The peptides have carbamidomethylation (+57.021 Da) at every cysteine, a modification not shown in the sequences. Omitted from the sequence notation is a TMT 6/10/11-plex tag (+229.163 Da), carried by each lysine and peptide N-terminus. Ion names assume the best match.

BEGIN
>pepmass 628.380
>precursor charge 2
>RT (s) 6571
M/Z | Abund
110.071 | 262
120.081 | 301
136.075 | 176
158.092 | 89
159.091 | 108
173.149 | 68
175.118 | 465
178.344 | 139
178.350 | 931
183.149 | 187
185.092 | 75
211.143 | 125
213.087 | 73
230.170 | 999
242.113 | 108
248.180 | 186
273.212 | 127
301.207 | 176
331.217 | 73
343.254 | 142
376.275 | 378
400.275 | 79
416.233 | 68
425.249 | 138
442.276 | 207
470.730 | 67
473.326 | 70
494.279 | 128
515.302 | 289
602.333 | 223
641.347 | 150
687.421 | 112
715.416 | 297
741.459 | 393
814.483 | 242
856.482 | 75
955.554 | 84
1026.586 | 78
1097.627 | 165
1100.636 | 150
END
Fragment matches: {"y1 +R": 175.118, "y4 +PIG": 442.276, "y7 +SLV": 741.459, "y8 +D": 856.482, "y9 +V": 955.554, "b1 +A": 301.207, "b2 +V": 400.275, "b3 +D": 515.302, "b4 +S": 602.333, "b5 +L": 715.416, "b6 +V": 814.483, "y1-NH3": 158.092, "y4-NH3": 425.249, "a1": 273.212, "a5": 687.421, "cleaved tag": 230.170}
Ranked matches:
#1 AVDSLVPIGR, probability 0.99
Modified residues: only the fixed ones; Calculated monoisotopic mass: 1254.7499 Da; Explained intensity: 49%; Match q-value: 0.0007; Measured neutral mass: 1254.745 Da; Order not fixed by the main ion series: P7-G9

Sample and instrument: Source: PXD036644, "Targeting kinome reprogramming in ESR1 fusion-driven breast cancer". The study's record names Homo sapiens and Mus musculus. The sample: material: patient-derived xenograft tumor; clinical group: ER-positive breast cancer; fraction: 05. The protease here was trypsin. Fragmentation by HCD; spectra measured on LTQ Orbitrap.